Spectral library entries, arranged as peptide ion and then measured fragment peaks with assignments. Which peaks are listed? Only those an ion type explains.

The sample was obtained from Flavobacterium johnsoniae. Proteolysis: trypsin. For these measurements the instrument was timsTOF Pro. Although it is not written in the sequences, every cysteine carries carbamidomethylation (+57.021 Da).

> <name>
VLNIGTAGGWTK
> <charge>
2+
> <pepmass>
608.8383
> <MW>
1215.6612
#	m/z (Th)	INTENSITY	annotation
1	327.201	23	b3+
2	440.289	11	b4+
3	491.255	5	y4+
4	548.281	17	y5+
5	559.300	3	y11++
6	599.836	13	precursor-H2O++
7	619.321	35	y6+
8	777.388	100	y8+
9	890.464	22	y9+
10	1004.520	23	y10+
11	1117.607	15	y11+
Assignment confidence: 99%